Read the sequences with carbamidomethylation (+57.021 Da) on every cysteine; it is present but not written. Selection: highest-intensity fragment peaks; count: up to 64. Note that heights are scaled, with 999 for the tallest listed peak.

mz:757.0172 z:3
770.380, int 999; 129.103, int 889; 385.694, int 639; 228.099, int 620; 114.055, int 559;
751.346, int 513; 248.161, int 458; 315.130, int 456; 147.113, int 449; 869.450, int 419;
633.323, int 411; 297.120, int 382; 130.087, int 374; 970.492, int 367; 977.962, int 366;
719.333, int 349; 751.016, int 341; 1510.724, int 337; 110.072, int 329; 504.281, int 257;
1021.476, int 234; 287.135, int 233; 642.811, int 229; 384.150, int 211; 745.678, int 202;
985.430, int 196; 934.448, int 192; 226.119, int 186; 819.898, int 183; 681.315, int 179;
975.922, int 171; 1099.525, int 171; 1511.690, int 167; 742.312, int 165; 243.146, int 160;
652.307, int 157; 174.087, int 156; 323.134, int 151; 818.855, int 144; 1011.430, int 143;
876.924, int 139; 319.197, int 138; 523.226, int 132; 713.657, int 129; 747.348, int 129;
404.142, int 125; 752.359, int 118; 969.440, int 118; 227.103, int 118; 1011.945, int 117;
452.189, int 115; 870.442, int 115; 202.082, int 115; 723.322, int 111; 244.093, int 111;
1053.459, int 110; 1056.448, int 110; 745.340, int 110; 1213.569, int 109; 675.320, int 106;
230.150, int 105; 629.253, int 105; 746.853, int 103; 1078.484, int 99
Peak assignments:
  770.380 y7+
  129.103 y1-H2O+
  385.694 y7++
  228.099 b2+
  114.055 b1+
  751.346 precursor-NH3+++
  248.161 y2+
  315.130 b3+
  147.113 y1+
  869.450 y8+
  633.323 y6+
  297.120 b3-H2O+
  130.087 y1-NH3+
  970.492 y9+
  977.962 y18++
  719.333 y20+++
  751.016 precursor-H2O+++
  1510.724 y14+
  110.072 Imm-H
  504.281 y5+
  1021.476 y19++
  287.135 a3+
  642.811 y12++
  384.150 b4-H2O+
  985.430 b9+
  934.448 y17++
  819.898 y15++
  681.315 y19+++
  975.922 b18++
  1099.525 y10+
  742.312 b7-NH3+
  243.146 int. NK
  652.307 y18+++
  174.087 int. NS-CO
  818.855 b15++
  1011.430 b19++
  876.924 y16++
  319.197 y3+
  747.348 y14-NH3++
  404.142 int. NSSD
  752.359 y7-H2O+
  969.440 y18-NH3++
  227.103 int. PE
  452.189 int. HENA
  202.082 int. NS
  244.093 int. NE
  1053.459 b20-NH3++
  1056.448 b10+
  1213.569 y11+
  230.150 y2-H2O+
  746.853 y14-H2O++
  1078.484 y20++
Peptide matches:
#1 [Acetyl]-ANSSDNKPEANETVHENAATK (0.99)
Mods: acetylation on the N-terminus | Chemical formula: C91H145N29O39 | Calculated monoisotopic mass: 2268.0254 Da | Intensity explained: 90% | Neutral mass: 2268.030 Da | Stretches of unproven order: P8-E9, N17-A18

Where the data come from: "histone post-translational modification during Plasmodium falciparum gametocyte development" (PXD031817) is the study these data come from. The sample was obtained from Plasmodium falciparum 3D7. The proteins had been digested by trypsin. Instrument for these spectra: Q Exactive Plus.